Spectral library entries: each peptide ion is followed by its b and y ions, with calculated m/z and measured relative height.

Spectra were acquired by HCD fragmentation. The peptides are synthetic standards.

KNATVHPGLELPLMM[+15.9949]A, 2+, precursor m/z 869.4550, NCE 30
237.0903 73% [y2]
243.1452 4% [b2]
314.1823 4% [b3]
368.1308 67% [y3]
403.2194 1% [b8++]
415.2299 2% [b4]
459.7614 2% [b9++]
481.2149 5% [y4]
524.2827 15% [b10++]
578.2676 100% [y5]
580.8248 35% [b11++]
629.3511 34% [b12++]
651.3573 79% [b6]
685.8932 49% [b13++]
691.3517 12% [y6]
748.4100 4% [b7]
751.4134 31% [b14++]
805.4315 5% [b8]
824.9311 21% [b15++]
918.5156 9% [b9]
1047.5582 22% [b10]
1087.5526 20% [y10]
1160.6422 63% [b11]
1224.6116 3% [y11]
1257.6949 3% [b12]
1370.7791 16% [b13]
1501.8196 6% [b14]

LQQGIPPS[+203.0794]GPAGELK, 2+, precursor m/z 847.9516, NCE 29
242.1499 17% [b2]
370.2085 8% [b3]
427.2299 21% [b4]
540.3140 28% [b5]
578.2982 7% [y10++]
614.3508 1% [y6]
671.3723 3% [y7]
961.4836 1% [y8]
1058.5364 3% [y9]
1155.5892 100% [y10]
1325.6947 3% [y12]

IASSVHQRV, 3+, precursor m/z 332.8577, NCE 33
118.0863 2% [y1]
185.1284 5% [b2]
270.1561 61% [y4++]
274.1874 11% [y2]
319.6903 9% [y5++]
363.2063 4% [y6++]
402.2459 45% [y3]
406.7223 13% [y7++]
440.2434 32% [b8++]
442.2408 3% [y8++]
539.3049 100% [y4]
638.3733 25% [y5]
725.4053 26% [y6]
812.4373 9% [y7]

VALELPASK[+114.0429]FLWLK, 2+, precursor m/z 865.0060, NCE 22
147.1128 3% [y1]
171.1128 3% [b2]
260.1969 7% [y2]
284.1969 6% [b3]
413.2395 24% [b4]
446.2762 7% [y3]
526.3235 38% [b5]
602.3478 10% [y9++]
658.8899 6% [y10++]
706.4286 3% [y5]
723.4112 4% [y11++]
779.9532 22% [y12++]
815.4718 4% [y13++]
948.5665 3% [y6]
1106.6357 4% [y8]
1170.6517 3% [b10]
1203.6885 100% [y9]
1283.7358 7% [b11]
1316.7725 12% [y10]
1469.8151 4% [b12]

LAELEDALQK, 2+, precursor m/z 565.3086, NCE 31
147.1128 35% [y1]
287.6634 49% [y5++]
314.1711 61% [b3]
408.7267 9% [y7++]
427.2551 23% [b4]
556.2977 100% [b5]
574.3195 17% [y5]
703.3621 14% [y6]
816.4462 22% [y7]

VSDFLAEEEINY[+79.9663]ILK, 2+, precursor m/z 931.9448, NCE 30
147.1128 12% [y1]
187.1077 9% [b2]
260.1969 14% [y2]
302.1347 61% [b3]
373.2809 11% [y3]
449.2031 22% [b4]
562.2871 13% [b5]
616.3106 19% [y4]
633.3243 7% [b6]
707.8469 1% [y11++]
730.3535 42% [y5]
762.3668 2% [b7]
843.4376 29% [y6]
972.4802 25% [y7]
1020.4520 2% [b9]
1101.5228 30% [y8]
1230.5653 34% [y9]
1301.6024 100% [y10]
1414.6865 23% [y11]
1561.7550 2% [y12]